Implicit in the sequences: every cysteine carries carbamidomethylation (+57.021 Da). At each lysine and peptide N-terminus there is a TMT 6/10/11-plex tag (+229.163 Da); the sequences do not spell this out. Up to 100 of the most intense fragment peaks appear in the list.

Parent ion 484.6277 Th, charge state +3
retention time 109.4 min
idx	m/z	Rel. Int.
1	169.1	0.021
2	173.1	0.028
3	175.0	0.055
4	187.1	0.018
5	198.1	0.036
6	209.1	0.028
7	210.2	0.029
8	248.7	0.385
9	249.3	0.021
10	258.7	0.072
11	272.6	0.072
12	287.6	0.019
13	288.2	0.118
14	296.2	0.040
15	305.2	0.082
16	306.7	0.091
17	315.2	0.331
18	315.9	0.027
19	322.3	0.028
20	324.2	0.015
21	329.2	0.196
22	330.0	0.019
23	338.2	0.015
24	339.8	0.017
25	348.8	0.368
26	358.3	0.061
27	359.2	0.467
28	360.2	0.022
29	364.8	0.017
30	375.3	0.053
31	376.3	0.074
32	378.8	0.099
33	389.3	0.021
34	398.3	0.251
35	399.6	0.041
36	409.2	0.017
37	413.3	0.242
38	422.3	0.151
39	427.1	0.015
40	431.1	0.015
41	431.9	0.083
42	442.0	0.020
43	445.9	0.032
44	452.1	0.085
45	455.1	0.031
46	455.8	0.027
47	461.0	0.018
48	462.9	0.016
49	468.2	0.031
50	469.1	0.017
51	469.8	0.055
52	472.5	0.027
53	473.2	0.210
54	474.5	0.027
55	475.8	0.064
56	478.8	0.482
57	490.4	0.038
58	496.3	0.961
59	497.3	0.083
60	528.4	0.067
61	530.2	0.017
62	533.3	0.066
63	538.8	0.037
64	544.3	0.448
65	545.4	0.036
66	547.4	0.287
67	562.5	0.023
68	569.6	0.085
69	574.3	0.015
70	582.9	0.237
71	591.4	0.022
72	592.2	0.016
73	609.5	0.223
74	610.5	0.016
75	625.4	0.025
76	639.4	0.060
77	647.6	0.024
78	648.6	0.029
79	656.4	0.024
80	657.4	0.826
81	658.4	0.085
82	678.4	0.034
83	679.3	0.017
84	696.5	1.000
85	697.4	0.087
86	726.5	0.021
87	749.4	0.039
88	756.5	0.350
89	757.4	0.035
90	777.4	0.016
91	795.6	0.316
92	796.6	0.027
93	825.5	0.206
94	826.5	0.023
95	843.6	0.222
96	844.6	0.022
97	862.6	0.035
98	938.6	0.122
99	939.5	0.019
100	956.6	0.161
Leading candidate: QWLVSIHAIR, probability 99%
Mods: only the fixed ones | Chemical formula: C65[13C]4H111N18[15N]O15 | Calculated mass: 1450.8612 Da | Precursor mass error: +0.1 ppm | Protein match: Protein phosphatase 1F (PPM1F, P49593) | Observed mass: 1450.861 Da | Order taken from the database: I9-R10
Marked peaks: 248.7: y4^2, 288.2: y2, 305.2: y5^2, 329.2: b3^2, 348.8: y6^2, 358.3: b1, 359.2: y3, 360.2: y3 isotope, 378.8: b4^2, 398.3: y7^2, 413.3: b5-H2O^2, 422.3: b5^2, 496.3: y4, 497.3: y4 isotope, 544.3: b2, 545.4: b2 isotope, 547.4: b7^2, 582.9: b8^2, 609.5: y5, 610.5: y5 isotope, 657.4: b3, 658.4: b3 isotope, 696.5: y6, 697.4: y6 isotope, 756.5: b4, 757.4: b4 isotope, 795.6: y7, 796.6: y7 isotope, 825.5: b5-H2O, 843.6: b5, 844.6: b5 isotope, 938.6: b6-H2O, 939.5: b6-H2O isotope, 956.6: b6

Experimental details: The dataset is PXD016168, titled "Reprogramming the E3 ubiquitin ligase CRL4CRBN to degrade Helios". The sample under study is from Homo sapiens. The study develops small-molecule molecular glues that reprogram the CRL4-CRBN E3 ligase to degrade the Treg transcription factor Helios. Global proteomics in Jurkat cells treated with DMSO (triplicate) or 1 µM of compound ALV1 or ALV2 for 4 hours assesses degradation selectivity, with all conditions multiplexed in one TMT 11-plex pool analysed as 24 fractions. Sample details: run type: fraction series; strain: Jurkat; material: cells; health: T-cell acute lymphoblastic leukemia cell line; time: 4 hours; tmt channels: vehicle (DMSO) x3, ALV1 1 µM, ALV2 1 µM; fraction: 8. Protease: trypsin. Mass spectrometer Orbitrap Fusion Lumos, fragmentation CID. Fragment masses are of low resolution, good to about 0.5 m/z.